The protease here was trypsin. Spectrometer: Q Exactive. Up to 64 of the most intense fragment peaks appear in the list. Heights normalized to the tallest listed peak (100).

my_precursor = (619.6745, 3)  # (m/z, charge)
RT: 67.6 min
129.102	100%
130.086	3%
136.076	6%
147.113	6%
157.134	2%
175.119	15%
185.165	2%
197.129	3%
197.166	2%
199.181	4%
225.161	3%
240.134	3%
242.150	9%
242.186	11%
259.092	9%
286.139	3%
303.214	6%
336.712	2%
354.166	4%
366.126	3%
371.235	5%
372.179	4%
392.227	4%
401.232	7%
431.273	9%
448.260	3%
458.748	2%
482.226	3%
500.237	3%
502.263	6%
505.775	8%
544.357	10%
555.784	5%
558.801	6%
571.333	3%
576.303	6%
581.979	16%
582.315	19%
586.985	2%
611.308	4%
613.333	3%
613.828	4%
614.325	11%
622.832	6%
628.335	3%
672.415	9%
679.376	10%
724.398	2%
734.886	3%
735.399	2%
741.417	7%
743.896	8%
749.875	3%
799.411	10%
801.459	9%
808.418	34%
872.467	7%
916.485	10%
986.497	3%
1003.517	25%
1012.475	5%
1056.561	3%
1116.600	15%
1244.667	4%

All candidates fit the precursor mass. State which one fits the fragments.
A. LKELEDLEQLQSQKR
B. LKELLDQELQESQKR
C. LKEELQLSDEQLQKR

Candidate C.

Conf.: very strong, 99%
Peak assignments: 175.12 y(1), 225.16 b(2)-NH3, 242.15 LQ internal, 242.19 b(2), 259.09 EE internal, 303.21 y(2), 336.71 y(5)^2, 354.17 EEL-H2O internal, 372.18 EEL internal, 392.23 y(6)-H2O^2, 401.23 y(6)^2, 431.27 y(3), 458.75 y(7)^2, 500.24 EELQ internal, 502.26 y(8)^2, 544.36 y(4), 558.80 y(9)^2, 581.98 y(14)^3, 582.32 y(14)^3 M+1, 613.83 y(10)-H2O^2, 614.33 y(10)-NH3^2, 622.83 y(10)^2, 672.42 y(5), 679.38 y(11)^2, 734.89 y(12)-H2O^2, 741.42 b(6), 743.90 y(12)^2, 799.41 y(13)-H2O^2, 801.46 y(6), 808.42 y(13)^2, 872.47 y(14)^2, 916.49 y(7), 986.50 y(8)-NH3, 1003.52 y(8), 1056.56 b(9), 1116.60 y(9), 1244.67 y(10)